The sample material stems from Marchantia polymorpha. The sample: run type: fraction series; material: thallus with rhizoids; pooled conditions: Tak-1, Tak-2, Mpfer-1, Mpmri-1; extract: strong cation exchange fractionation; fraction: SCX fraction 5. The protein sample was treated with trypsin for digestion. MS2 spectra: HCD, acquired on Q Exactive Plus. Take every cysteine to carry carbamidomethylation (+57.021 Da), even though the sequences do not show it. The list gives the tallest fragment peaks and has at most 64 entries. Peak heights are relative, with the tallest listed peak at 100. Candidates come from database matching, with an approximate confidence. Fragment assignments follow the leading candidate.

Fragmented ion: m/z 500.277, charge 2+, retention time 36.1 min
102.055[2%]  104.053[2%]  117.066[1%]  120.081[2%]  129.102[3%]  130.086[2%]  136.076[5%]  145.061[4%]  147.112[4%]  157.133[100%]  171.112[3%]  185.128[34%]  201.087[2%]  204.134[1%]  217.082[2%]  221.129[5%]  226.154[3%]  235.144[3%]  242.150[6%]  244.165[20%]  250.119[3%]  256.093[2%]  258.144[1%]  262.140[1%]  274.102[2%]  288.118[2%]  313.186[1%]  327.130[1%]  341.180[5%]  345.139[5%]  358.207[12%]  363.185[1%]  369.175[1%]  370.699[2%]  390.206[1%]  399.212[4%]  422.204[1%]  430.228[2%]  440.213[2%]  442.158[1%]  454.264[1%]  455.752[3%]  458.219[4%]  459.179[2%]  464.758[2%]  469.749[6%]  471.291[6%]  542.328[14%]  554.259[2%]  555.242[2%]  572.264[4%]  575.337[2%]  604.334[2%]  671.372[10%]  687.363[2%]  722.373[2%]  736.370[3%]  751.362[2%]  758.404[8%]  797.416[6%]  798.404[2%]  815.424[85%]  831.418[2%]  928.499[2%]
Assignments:
  147.112 y1
  244.165 y2
  358.207 y3
  471.291 y4
  542.328 y5
  671.372 y6
  758.404 y7
  815.424 y8
  928.499 y9
  464.758 y9++
  185.128 b2
  242.150 b3
  458.219 b5
  129.102 y1-H2O
  130.086 y1-NH3
  226.154 y2-H2O
  341.180 y3-NH3
  454.264 y4-NH3
  370.699 y7-H2O++
  797.416 y8-H2O
  798.404 y8-NH3
  399.212 y8-H2O++
  455.752 y9-H2O++
  440.213 b5-H2O
  157.133 a2
  430.228 a5
  117.066 GS-CO internal
  145.061 GS internal
  171.112 LG internal
  201.087 EA internal
  217.082 SE internal
  256.093 GSE-H2O internal
  258.144 LGS internal
  274.102 GSE internal
  288.118 SEA internal
  345.139 GSEA internal
  102.055 imm(E)
What it could be: {"ALGSEALNPK": 0.99}
Formula: C43H74N12O15 | Backbone bonds with an ion: 9 of 9 | Protein: Ribosomal protein eL8/eL30/eS12/Gadd45 domain-containing protein (AXG93_2035s1750, A0A176VR40) | Organism: Marchantia polymorpha | Stretches of unproven order: none